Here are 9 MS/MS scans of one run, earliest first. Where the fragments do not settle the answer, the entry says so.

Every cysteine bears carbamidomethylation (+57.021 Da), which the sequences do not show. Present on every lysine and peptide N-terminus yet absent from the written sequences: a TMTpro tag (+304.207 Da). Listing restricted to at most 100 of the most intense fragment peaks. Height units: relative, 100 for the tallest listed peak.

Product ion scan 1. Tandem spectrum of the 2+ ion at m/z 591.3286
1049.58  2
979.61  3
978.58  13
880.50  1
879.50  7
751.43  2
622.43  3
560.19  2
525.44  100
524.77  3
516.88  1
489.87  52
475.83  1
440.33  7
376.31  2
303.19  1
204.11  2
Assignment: AFVEQVAN
Confidence in the match: 90%
Cleavages seen: 6 of 7; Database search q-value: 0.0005; Protein: S-arrestin (SAG, P10523)
Fragment ions:
204.11 → y2
303.19 → y3
376.31 → b1
622.43 → b3
751.43 → b4
879.50 → b5
880.50 → b5 iso1
978.58 → b6
979.61 → b6 iso1
1049.58 → b7

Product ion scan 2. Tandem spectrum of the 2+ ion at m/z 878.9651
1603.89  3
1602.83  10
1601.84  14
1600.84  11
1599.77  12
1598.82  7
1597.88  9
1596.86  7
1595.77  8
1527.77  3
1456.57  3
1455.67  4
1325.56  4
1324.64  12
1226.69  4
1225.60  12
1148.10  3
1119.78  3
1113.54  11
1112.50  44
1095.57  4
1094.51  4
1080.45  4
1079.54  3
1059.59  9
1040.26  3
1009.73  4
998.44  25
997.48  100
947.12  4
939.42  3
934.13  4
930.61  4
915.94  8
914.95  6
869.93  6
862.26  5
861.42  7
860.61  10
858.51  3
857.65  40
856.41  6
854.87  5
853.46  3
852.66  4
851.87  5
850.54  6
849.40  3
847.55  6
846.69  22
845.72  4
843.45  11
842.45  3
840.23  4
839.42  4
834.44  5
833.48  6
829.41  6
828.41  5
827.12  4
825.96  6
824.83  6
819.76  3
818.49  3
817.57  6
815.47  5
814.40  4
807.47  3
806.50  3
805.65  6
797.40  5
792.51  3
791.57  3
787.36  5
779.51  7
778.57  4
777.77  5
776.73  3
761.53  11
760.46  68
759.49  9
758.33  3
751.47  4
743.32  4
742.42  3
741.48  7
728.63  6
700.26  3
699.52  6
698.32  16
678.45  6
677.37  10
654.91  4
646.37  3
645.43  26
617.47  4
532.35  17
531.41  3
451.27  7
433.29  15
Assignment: QVIN(deam)GIESCLYR
Confidence in the match: 99%
Cleavages seen: 8 of 11; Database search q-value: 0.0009; Protein: Endonuclease domain-containing 1 protein (ENDOD1, O94919)
Fragment ions:
433.29 → b1
451.27 → y3
532.35 → b2
617.47 → a3
645.43 → b3
646.37 → b3 iso1
698.32 → y5
760.46 → b4
761.53 → b4 iso1
817.57 → b5
818.49 → b5 iso1
930.61 → b6
997.48 → y8
998.44 → y8 iso1
1059.59 → b7
1094.51 → y9-H2O
1095.57 → y9-NH3
1112.50 → y9
1113.54 → y9 iso1
1225.60 → y10
1226.69 → y10 iso1
1324.64 → y11
1325.56 → y11 iso1

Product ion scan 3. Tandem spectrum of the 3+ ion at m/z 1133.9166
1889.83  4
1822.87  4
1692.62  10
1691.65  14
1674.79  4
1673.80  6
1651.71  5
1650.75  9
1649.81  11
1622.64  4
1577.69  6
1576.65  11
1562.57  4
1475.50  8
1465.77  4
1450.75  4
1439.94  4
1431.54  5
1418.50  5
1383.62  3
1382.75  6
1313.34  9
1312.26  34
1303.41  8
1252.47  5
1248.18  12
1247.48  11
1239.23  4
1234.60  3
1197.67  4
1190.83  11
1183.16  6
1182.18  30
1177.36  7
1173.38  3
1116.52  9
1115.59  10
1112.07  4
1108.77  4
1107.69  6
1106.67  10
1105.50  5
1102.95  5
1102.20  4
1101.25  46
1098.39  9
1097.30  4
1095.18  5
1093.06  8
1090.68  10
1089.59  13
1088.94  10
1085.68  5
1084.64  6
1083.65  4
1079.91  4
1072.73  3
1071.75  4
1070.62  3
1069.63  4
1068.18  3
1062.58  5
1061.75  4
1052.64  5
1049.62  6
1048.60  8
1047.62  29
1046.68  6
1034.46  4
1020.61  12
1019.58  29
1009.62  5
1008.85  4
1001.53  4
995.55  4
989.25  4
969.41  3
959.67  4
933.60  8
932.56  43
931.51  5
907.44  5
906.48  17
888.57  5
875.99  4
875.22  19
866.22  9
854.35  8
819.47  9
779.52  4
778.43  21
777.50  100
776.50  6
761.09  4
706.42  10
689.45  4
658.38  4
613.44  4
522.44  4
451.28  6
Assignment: SSQVLLDPDGDELSESSMSVLEPGTAK
Confidence in the match: 98%
Cleavages seen: 10 of 26; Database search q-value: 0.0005; Protein: C2 domain-containing protein 2 (C2CD2, Q9Y426)
Fragment ions:
522.44 → y2
689.45 → b4-NH3
706.42 → b4
777.50 → y5
778.43 → y5 iso1
819.47 → b5
888.57 → y6-H2O
906.48 → y6
907.44 → y6 iso1
932.56 → b6
933.60 → b6 iso1
1019.58 → y7
1020.61 → y7 iso1
1047.62 → b7
1048.60 → b7 iso1
1088.94 → b18-H2O^2
1098.39 → b18^2
1182.18 → b20-H2O^2
1190.83 → b20^2
1234.60 → y21^2
1247.48 → b21^2
1312.26 → b22^2
1673.80 → b13
1674.79 → b13 iso1

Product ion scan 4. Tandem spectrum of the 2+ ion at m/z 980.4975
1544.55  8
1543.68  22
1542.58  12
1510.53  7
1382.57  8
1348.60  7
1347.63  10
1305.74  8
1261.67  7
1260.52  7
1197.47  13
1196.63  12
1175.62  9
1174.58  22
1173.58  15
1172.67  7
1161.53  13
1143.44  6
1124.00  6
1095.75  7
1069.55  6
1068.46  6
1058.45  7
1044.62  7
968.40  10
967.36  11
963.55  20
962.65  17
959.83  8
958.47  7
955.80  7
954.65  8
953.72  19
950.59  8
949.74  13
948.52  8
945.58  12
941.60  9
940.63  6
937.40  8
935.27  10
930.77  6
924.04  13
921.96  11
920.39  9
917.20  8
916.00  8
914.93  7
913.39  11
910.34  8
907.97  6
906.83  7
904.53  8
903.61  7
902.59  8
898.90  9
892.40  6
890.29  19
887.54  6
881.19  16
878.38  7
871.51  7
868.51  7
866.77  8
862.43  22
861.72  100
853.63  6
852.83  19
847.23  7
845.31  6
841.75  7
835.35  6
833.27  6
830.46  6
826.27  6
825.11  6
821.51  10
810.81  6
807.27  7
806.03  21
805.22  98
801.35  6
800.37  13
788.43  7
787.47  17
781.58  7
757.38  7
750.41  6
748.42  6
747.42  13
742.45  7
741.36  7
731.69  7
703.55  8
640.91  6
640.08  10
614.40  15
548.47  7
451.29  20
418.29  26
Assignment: IPLEESAESSNFIGY
Confidence in the match: 75%
Fragment ions:
418.29 → b1
757.38 → b4
787.47 → y7
788.43 → y7 iso1
868.51 → b5-H2O
945.58 → a6
1044.62 → b7
1173.58 → b8
1260.52 → b9
1347.63 → b10
1348.60 → b10 iso1
1542.58 → y14

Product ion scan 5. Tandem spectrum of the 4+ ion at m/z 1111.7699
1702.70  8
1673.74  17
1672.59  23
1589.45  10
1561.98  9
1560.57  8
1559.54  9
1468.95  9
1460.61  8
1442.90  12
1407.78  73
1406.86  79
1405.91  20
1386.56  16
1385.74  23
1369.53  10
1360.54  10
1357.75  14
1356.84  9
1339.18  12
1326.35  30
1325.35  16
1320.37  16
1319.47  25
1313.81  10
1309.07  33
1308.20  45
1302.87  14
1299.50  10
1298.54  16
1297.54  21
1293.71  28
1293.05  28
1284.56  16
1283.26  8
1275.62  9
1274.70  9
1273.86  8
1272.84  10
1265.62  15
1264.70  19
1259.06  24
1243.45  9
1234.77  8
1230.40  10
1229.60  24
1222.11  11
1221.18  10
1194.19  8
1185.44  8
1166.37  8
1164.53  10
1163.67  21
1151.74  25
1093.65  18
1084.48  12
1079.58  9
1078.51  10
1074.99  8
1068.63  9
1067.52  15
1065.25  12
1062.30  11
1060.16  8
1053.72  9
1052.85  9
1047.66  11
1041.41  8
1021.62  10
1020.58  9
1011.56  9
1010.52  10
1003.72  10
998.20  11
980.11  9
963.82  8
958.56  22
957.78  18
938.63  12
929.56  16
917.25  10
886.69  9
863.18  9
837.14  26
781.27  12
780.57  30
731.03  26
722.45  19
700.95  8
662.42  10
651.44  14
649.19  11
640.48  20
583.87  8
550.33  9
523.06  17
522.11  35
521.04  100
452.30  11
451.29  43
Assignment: MDEGCGETIYVIGQGSDGTEYGLSEADMEASYATVK picked at isotope +2
Confidence in the match: 90%
Cleavages seen: 13 of 35; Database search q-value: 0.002; Protein: GTP-binding protein 1 (GTPBP1, O00178)
Fragment ions:
451.29 → y1
452.30 → y1 iso1
550.33 → y2
651.44 → y3
722.45 → y4
780.57 → b11^2
938.63 → y15^2
1163.67 → y19^2
1166.37 → b8-H2O
1221.18 → y20^2
1264.70 → y21^2
1293.05 → y22^2
1297.54 → b9
1298.54 → b9 iso1
1385.74 → y24^2
1460.61 → b10
1559.54 → b11
1560.57 → b11 iso1

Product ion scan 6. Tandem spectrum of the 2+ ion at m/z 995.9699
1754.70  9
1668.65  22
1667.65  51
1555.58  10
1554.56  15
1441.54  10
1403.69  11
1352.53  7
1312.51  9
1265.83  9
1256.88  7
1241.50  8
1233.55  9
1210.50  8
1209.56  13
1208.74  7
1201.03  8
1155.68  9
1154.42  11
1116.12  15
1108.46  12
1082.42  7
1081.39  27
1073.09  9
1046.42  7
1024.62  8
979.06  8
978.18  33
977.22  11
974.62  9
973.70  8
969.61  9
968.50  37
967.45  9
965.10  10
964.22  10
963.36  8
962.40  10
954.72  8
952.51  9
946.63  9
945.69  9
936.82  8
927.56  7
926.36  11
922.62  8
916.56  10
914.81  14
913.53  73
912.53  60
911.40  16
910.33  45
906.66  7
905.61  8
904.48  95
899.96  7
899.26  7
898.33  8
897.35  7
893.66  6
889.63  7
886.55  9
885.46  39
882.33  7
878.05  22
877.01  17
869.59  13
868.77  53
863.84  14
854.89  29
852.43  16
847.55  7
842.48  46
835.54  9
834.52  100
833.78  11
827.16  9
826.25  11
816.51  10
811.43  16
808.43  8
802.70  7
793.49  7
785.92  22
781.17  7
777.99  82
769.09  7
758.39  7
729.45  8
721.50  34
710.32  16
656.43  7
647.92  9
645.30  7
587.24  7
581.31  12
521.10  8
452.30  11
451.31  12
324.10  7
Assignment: MEDTEPFSAELLSAM(ox)
Confidence in the match: 90%
Cleavages seen: 9 of 14; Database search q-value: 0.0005; Protein: Guanine nucleotide-binding protein G(o) subunit alpha (GNAO1, P09471)
Fragment ions:
324.10 → y3
781.17 → b4
882.33 → a5
910.33 → b5
911.40 → b5 iso1
1081.39 → y10
1082.42 → y10 iso1
1154.42 → b7
1241.50 → b8
1312.51 → b9
1441.54 → b10
1554.56 → b11
1667.65 → b12
1668.65 → b12 iso1
1754.70 → b13

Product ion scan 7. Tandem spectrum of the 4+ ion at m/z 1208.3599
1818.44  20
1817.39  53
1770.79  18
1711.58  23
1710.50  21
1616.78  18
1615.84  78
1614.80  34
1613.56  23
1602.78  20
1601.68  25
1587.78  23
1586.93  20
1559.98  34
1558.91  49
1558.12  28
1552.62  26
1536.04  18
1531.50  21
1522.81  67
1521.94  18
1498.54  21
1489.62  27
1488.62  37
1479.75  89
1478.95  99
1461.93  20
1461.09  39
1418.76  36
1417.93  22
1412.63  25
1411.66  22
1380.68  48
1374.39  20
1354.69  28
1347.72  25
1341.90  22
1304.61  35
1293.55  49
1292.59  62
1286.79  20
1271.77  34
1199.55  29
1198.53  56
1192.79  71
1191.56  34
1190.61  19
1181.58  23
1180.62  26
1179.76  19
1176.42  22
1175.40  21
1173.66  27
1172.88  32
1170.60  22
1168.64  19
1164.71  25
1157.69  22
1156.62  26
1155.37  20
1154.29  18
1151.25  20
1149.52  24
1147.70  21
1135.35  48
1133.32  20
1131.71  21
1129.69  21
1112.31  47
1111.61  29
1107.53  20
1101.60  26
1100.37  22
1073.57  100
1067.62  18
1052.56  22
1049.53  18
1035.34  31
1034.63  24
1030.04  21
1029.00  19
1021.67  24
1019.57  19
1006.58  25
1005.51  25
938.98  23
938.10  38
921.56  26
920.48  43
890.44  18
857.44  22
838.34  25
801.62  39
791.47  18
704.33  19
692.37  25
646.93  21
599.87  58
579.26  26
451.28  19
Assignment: ECEDVM(ox)DWINDKEAIVTSEELGQ(deam)DLEHVEVLQK
Confidence in the match: 30%
Other possibilities: ECEDVM(ox)DWIN(deam)DKEAIVTSEELGQDLEHVEVLQK (confidence 10%)
The peaks do not settle the modification site.
Fragment ions for the first candidate:
451.28 → y1
579.26 → y2
692.37 → y3
791.47 → y4
838.34 → b4
920.48 → y5
921.56 → y5 iso1
1019.57 → y6
1035.34 → y22^3
1073.57 → y23^3
1149.52 → y25^3
1156.62 → y7
1157.69 → y7 iso1
1179.76 → y18^2
1180.62 → b14^2
1271.77 → y20^2
1286.79 → b16^2
1304.61 → b28^3
1380.68 → b18^2 or b30^3
1461.09 → b32^3
1498.54 → b9
1552.62 → y22^2

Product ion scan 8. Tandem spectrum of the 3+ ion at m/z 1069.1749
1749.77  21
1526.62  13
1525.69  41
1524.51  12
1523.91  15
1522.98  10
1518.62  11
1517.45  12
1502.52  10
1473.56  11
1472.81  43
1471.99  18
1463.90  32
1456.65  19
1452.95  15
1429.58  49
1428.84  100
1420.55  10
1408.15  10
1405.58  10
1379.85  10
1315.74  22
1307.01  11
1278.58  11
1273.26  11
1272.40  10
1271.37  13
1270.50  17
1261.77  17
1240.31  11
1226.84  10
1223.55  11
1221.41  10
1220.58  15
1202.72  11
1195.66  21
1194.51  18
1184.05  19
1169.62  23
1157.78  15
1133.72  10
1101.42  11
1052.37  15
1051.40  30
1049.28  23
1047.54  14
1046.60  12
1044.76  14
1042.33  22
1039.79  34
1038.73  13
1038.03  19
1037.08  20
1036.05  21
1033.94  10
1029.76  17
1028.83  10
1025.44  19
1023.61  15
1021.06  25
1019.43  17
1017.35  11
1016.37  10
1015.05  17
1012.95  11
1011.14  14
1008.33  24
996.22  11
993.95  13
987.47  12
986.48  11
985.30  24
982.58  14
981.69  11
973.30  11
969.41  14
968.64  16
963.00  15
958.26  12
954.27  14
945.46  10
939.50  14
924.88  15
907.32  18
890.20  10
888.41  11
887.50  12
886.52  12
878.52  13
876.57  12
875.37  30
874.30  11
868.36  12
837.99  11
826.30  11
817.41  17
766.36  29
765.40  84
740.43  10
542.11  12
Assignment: M(ox)EAIPCVVGDEEVWTSDVQYQVSPF
Confidence in the match: 90%
Cleavages seen: 7 of 24; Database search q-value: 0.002; Protein: Delta-1-pyrroline-5-carboxylate dehydrogenase, mitochondrial (ALDH4A1, P30038)
Fragment ions:
740.43 → y6
765.40 → b4
766.36 → b4 iso1
868.36 → y7
875.37 → b13^2
968.64 → b14^2
1169.62 → y10 or b18^2
1220.58 → b8
1221.41 → b8 iso1
1270.50 → y11
1271.37 → y11 iso1
1428.84 → b22^2
1456.65 → y12
1749.77 → b13

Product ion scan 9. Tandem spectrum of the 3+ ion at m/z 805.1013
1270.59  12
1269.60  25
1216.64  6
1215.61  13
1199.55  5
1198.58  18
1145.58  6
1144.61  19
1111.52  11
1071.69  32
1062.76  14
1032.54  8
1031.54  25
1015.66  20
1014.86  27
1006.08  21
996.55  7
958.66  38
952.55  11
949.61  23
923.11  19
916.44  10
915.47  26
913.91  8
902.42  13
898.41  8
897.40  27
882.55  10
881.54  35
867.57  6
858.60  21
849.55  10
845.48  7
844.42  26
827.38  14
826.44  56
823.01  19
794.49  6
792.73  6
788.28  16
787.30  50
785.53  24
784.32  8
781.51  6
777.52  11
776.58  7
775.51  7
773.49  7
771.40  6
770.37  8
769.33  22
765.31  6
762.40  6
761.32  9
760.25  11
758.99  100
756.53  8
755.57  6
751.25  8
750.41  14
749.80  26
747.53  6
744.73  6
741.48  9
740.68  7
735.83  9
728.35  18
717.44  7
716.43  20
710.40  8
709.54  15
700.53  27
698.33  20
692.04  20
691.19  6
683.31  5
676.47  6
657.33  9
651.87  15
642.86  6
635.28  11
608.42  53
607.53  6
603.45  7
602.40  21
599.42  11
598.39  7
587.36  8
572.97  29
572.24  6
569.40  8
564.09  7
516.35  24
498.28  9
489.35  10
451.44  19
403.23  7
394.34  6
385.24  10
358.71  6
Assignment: unassigned

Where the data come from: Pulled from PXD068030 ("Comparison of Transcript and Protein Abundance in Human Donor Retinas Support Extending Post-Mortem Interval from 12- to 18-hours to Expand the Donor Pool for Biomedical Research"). The sample originates from Homo sapiens. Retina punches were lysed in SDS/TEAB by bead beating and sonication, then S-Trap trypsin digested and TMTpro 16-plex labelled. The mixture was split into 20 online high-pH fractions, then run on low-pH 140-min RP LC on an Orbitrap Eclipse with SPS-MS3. Experimental condition: material: retina (macular punch inferior to fovea); mixed in multiplex: post-mortem interval 12 h and 18 h, 7 donors; fraction: high pH fraction 21% acetonitrile. Proteolysis was carried out with trypsin. Instrument = Orbitrap Eclipse; fragmentation = CID. Low-resolution MS/MS; allow 0.5 m/z on fragment masses.